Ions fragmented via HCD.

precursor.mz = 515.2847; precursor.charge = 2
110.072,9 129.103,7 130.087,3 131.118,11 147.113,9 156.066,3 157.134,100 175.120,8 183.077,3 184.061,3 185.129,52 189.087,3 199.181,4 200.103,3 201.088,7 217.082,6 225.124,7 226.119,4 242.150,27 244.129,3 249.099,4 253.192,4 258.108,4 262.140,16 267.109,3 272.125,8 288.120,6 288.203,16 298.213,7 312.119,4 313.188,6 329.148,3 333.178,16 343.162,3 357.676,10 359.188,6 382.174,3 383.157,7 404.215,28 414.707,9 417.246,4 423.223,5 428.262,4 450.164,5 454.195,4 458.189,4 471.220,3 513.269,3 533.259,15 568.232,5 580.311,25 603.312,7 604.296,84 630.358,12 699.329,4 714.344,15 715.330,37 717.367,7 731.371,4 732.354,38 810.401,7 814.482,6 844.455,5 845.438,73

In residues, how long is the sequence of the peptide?
The peptide is 10 residues long.

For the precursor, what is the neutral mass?
Multiplying (m/z − 1.00728) by 2 gives a neutral mass of 1028.555 Da.

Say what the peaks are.
129.103 y1-H2O | 130.087 y1-NH3 | 147.113 y1 | 157.134 a2 | 185.129 b2 | 200.103 int QA | 201.088 int AQ(+0.98) | 242.150 int LQ | 244.129 y2-H2O | 258.108 int AAD | 262.140 y2 | 272.125 int AQ(+0.98)A | 298.213 b3 | 313.188 int LQA | 329.148 int QAQ(+0.98) | 333.178 y3 | 343.162 int AQ(+0.98)AA | 357.676 y7-H2O^2+ | 404.215 y4 | 414.707 y8-NH3^2+ | 423.223 y8^2+ | 533.259 y5 | 604.296 y6 | 714.344 y7-H2O | 715.330 y7-NH3 | 732.354 y7 | 845.438 y8

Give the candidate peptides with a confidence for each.
AILQAQ(+0.98)AADK (0.99)

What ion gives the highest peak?
Peak m/z 157.134 -> a2: the first 2 residues (AI), charge 1+, minus CO.

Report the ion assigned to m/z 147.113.
The ion at m/z 147.113 is y1, corresponding to the last residue (K), charge 1+.

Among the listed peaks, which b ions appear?
b2 and b3.